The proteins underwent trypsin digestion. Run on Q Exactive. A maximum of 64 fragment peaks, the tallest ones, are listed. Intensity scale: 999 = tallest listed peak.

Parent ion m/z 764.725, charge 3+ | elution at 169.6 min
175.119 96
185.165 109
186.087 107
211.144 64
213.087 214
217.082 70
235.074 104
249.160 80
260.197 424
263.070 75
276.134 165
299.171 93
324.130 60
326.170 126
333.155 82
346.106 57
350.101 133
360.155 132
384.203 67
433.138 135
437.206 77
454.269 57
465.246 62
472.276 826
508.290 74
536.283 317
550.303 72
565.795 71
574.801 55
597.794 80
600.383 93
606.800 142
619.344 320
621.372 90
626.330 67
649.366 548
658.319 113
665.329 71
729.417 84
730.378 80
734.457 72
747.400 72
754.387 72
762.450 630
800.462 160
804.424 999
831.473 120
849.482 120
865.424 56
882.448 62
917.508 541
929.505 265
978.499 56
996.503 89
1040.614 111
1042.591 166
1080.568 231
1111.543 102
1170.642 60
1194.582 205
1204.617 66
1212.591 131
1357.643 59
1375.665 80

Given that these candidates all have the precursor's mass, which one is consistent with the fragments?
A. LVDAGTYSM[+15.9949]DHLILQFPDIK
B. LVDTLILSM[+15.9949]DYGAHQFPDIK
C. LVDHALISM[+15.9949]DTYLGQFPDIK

C, namely LVDHALISM[+15.9949]DTYLGQFPDIK. The matched b and y ions number 4 for A, 4 for B and 16 for C.

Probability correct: 0.99
Fragment matches: y7 (804.424), y4 (472.276), b7 (762.450), b6 (649.366), y8 (917.508), y2 (260.197), y5 (619.344), b5 (536.283), y9 (1080.568), PD internal (213.087), b11-H2O (1194.582), QF internal (276.134), b11^2+ (606.800), SM[+15.9949]D internal (350.101), FPD internal (360.155), b11 (1212.591), PDI internal (326.170), b8 (849.482), b8-H2O (831.473), a2 (185.165), GQ internal (186.087), SM[+15.9949] internal (235.074), b10 (1111.543), LGQ internal (299.171), a6 (621.372), GQF internal (333.155), y6-NH3 (730.378), b11-H2O^2+ (597.794), b12 (1375.665), M[+15.9949]D internal (263.070), a5 (508.290), y6 (747.400), a7 (734.457), DT internal (217.082), b4 (465.246), DHA internal (324.130), b12-H2O (1357.643), y4-H2O (454.269), b9-H2O (978.499)